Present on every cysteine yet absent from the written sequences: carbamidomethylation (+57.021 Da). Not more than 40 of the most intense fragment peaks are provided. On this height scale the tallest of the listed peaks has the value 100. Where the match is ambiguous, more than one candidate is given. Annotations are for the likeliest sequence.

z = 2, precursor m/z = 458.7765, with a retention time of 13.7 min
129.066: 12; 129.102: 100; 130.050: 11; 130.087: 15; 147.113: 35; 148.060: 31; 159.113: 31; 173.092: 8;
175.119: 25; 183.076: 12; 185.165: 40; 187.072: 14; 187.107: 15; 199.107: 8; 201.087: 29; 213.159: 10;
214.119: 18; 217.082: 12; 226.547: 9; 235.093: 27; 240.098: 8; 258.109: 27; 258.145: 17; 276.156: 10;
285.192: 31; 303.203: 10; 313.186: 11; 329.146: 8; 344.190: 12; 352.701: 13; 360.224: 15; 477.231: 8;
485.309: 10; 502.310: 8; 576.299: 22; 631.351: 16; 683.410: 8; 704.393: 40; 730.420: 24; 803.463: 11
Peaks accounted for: 147.113 y(1) +K, 477.231 y(4) +ENS, 576.299 y(5) +V, 704.393 y(6) +K, 352.701 y(6)^2+, 803.463 y(7) +V, 213.159 b(2) +IV, 683.410 b(6), 129.102 y(1)-18, 130.087 y(1)-17, 344.190 y(6)-17^2+, 185.165 a(2)
ID: IVKVENSK [very strong, 99%]
Mass error: -0.5 ppm
Backbone bonds with an ion: 6 of 7
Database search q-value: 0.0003
Source protein: Acetamidase/formamidase (Ferpe_0733, H9UBG0)
Measured neutral mass: 915.538 Da

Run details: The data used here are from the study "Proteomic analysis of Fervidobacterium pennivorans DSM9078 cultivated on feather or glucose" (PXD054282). Organism(s): Fervidobacterium pennivorans DSM 9078. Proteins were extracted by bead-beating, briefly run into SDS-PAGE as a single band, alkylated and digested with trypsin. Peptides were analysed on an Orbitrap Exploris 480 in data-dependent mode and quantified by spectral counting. Conditions of this sample: strain: DSM 9078; genome: CP003260. Peptides were produced with trypsin as the protease. The peptides were measured on Orbitrap Exploris 480.